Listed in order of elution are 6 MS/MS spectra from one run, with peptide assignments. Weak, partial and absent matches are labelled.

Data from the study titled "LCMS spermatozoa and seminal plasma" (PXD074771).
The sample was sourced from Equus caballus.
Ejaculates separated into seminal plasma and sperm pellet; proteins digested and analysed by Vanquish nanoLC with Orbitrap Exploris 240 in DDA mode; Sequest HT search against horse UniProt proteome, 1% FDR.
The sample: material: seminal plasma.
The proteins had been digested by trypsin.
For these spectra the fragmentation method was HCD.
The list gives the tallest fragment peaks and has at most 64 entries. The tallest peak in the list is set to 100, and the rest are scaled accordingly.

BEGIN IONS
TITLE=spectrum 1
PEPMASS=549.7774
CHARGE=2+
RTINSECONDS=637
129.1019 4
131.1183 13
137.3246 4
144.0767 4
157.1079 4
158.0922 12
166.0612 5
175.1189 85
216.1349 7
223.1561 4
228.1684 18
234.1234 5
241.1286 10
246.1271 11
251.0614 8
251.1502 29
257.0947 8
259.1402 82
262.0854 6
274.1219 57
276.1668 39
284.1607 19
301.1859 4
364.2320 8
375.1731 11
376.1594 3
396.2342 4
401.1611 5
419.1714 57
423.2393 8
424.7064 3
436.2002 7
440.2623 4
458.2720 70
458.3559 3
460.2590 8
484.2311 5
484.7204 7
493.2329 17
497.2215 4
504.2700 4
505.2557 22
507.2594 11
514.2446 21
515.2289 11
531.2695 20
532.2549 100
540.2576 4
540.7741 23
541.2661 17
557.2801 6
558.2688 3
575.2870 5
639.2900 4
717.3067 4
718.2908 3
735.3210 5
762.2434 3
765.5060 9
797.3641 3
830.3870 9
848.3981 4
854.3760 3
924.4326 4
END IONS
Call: LHLC(+57.02)N(+0.98)RER [almost certain]
Calculated monoisotopic mass: 1097.5400 Da | Precursor mass error: +0.2 ppm | Matched intensity: 28% | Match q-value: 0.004 | Source protein: Kazal-like domain-containing protein (LOC102149479, A0A9L0S0X5) | Taxon: Equus caballus | Residues whose order the peaks leave open: R6-E7
Fragment annotation: y1 (175.1189), b2 (251.1502), prec-H2O 2+ (540.7741), y7 2+ (493.2329), prec-NH3 2+ (541.2661), y1-NH3 (158.0922), y6-H2O (830.3870), b3 (364.2320), y3 (460.2590), y7-NH3 2+ (484.7204), y4-H2O (557.2801), y4 (575.2870), y7-H2O 2+ (484.2311), y5 (735.3210), a2 (223.1561), y6 (848.3981), b7 (924.4326), y5-H2O (717.3067), y1-H2O (157.1079), b5 (639.2900), y5-NH3 (718.2908), y6 2+ (424.7064), y4-NH3 (558.2688)

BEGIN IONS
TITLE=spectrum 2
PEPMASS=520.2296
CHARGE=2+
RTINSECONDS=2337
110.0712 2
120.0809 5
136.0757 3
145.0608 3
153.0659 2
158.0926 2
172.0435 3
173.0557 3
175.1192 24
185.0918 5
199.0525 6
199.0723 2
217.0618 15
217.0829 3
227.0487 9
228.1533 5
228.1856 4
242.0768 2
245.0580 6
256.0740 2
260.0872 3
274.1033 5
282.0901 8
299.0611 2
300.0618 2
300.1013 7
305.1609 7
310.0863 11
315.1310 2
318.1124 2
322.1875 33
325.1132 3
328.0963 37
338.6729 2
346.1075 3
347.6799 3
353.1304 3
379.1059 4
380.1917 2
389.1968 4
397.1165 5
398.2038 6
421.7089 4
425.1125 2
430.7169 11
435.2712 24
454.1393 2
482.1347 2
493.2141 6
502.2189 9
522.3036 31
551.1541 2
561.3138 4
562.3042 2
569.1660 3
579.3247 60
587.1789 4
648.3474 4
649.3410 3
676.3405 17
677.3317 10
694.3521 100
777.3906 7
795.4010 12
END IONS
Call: C(+39.99)TTDGSLFR [more likely than not]
Fragment annotation: y6 (694.3521), y5 (579.3247), b3-H2O (328.0963), y2 (322.1875), y4 (522.3036), y1 (175.1192), y3 (435.2712), y6-H2O (676.3405), a2 (217.0618), y7 (795.4010), y6-NH3 (677.3317), b2-H2O (227.0487), y7-H2O (777.3906), y2-NH3 (305.1609), y7 2+ (398.2038), b2 (245.0580), imm(F) (120.0809), TDG internal (274.1033), y5-H2O (561.3138), b6-H2O (587.1789), y7-H2O 2+ (389.1968), GS internal (145.0608), y6 2+ (347.6799), TD internal (217.0829), DGS internal (260.0872), DG internal (173.0557), b3 (346.1075), DGS-H2O internal (242.0768), TD-H2O internal (199.0723), y6-H2O 2+ (338.6729), y5-NH3 (562.3042), y1-NH3 (158.0926), a3 (318.1124)

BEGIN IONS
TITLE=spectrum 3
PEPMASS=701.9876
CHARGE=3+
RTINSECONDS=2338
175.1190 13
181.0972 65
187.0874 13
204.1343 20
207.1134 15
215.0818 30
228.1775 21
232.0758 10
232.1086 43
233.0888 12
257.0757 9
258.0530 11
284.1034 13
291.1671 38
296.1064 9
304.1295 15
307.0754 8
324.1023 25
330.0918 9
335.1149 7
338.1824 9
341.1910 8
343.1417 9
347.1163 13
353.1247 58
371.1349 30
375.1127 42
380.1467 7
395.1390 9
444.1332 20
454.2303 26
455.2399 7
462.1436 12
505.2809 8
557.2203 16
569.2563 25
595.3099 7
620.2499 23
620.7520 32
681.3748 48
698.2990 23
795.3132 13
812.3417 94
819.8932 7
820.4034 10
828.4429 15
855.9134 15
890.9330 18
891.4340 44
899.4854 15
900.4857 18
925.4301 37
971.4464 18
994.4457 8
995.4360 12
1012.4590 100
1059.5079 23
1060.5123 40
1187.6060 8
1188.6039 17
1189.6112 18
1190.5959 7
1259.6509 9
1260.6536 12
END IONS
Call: YC(+57.02)AATDYAKC(+57.02)AFPFVYR isolated at M+1 [highly likely]
Calculated monoisotopic mass: 2101.9390 Da | Matched intensity: 20% | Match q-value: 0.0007 | Residues whose order the peaks leave open: Y1-C2, A4-A8, P13-V15
Fragment annotation: y5 (681.3748), y8 13C (1060.5123), b2 (324.1023), y8 (1059.5079), y9 13C2 (1189.6112), y7 13C (900.4857), y9 13C (1188.6039), y7 (899.4854), y6 (828.4429), y1 (175.1190), b3 (395.1390), y2 (338.1824), a2 (296.1064), y5 2+ (341.1910), y9 (1187.6060)

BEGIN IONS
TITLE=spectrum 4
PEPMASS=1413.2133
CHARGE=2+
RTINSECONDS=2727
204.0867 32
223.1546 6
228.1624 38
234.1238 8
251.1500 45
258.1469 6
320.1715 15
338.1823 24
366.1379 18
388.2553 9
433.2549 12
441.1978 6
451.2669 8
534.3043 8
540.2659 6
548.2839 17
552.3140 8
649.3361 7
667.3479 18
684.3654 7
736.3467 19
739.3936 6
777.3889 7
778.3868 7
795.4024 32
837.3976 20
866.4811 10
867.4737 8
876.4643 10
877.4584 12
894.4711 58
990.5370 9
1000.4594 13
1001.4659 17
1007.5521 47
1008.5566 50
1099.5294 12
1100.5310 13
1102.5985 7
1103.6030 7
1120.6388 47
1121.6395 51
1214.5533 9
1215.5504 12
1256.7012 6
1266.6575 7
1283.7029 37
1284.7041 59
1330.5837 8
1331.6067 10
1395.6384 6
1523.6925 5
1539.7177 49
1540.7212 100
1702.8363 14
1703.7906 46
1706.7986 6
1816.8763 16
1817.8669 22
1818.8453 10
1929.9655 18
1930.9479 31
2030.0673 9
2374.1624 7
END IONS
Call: LHSITDQVLLYPIDDVYTGMC(+57.02)LQK isolated at M+3 [almost certain]
Calculated monoisotopic mass: 2821.4030 Da | Matched intensity: 70% | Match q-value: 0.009 | Residues whose order the peaks leave open: L1-H2, P12-D14, G19-M20, L22-K24
Fragment annotation: y13 13C (1540.7212), b11 13C (1284.7041), b8 (894.4711), b10 13C (1121.6395), b9 13C (1008.5566), y13 (1539.7177), b10 (1120.6388), b9 (1007.5521), b2 (251.1500), b11 (1283.7029), b7 (795.4024), b3 (338.1823), y7 (837.3976), y6 (736.3467), b6 (667.3479), y8 13C (1001.4659), y4 (548.2839), b3-H2O (320.1715), y9 13C (1100.5310), y8 (1000.4594), b4-H2O (433.2549), y9 (1099.5294), y10 13C (1215.5504), b8-H2O (876.4643), y10 (1214.5533), y3 (388.2553), b4 (451.2669), b5-H2O (534.3043), b5 (552.3140), b10-NH3 (1103.6030), b7-H2O 13C (778.3868), b6-H2O (649.3361), b7-H2O (777.3889), a2 (223.1546), y2-NH3 (258.1469), PIDD internal (441.1978), PIDDV internal (540.2659)

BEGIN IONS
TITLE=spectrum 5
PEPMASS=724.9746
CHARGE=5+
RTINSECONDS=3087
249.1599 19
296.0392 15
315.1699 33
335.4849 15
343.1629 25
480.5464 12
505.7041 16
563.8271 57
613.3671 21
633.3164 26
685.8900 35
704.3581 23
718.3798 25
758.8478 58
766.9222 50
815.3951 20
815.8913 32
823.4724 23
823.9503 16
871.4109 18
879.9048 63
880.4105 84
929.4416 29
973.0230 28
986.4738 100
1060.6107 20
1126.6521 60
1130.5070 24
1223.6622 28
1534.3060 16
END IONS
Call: LYNLDVFQYELYNPMALYGSVPVLLAHSPHR isolated at M+1 [highly likely]
Calculated monoisotopic mass: 3618.8333 Da | Matched intensity: 39% | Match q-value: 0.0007 | Source protein: Neutral alpha-glucosidase AB (GANAB, F7C4H8) | Taxon: Equus caballus | Residues whose order the peaks leave open: L1-V6, F7-N13, P14-A16, Y18-S20, P22-L25, H27-R31
Fragment annotation: y10 (1126.6521), y10 2+ (563.8271), y14 2+ (766.9222), y22-H2O 2+ (1223.6622), y18 2+ (973.0230), y5 (633.3164), NLD internal (343.1629), b6 (718.3798), y6 (704.3581), y15 2+ (823.4724), y11 2+ (613.3671), a2 (249.1599)

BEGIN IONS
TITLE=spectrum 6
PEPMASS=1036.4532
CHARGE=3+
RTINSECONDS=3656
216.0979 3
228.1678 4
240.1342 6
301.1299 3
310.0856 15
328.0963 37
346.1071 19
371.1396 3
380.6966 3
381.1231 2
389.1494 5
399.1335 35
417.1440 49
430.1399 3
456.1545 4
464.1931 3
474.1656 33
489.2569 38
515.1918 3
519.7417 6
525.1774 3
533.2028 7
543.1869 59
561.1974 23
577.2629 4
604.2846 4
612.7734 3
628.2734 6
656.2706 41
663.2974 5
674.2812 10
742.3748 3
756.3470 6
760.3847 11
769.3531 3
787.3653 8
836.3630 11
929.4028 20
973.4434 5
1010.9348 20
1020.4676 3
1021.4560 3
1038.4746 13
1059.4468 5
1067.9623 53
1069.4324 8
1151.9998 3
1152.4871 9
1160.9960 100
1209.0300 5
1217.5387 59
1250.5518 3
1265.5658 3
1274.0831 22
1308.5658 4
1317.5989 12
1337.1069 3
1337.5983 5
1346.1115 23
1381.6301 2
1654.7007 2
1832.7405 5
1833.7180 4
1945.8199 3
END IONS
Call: C(+39.99)TTAGSLLWNYWC(+57.02)SVTADYDRDGAWR [more likely than not]
Fragment annotation: y18 2+ (1160.9960), b6-H2O (543.1869), y19 2+ (1217.5387), y17 2+ (1067.9623), b4 (417.1440), b7-H2O (656.2706), y4 (489.2569), b3-H2O (328.0963), b4-H2O (399.1335), b5 (474.1656), y22 2+ (1346.1115), b6 (561.1974), y20 2+ (1274.0831), y15 2+ (929.4028), y16 2+ (1010.9348), b3 (346.1071), y8 (1038.4746), y21 2+ (1317.5989), y6 (760.3847), y14 2+ (836.3630), b7 (674.2812), y18-NH3 2+ (1152.4871), b8 (787.3653), a6 (533.2028), y13 2+ (756.3470), y8 2+ (519.7417), y22-NH3 2+ (1337.5983), y11 2+ (663.2974), a4 (389.1494), y17-NH3 2+ (1059.4468), b9 (973.4434), y19-NH3 2+ (1209.0300), y11-NH3 (1308.5658), y5 (604.2846), b5-H2O (456.1545), WNY internal (464.1931), y8-H2O (1020.4676), b8-H2O (769.3531), y8-NH3 (1021.4560), b11 (1250.5518), WN internal (301.1299), y22-H2O 2+ (1337.1069), y6-H2O (742.3748), y18-H2O 2+ (1151.9998), y20-NH3 2+ (1265.5658), AGS internal (216.0979), y10 2+ (612.7734), y6 2+ (380.6966), y23 2+ (1381.6301), y14-NH3 (1654.7007)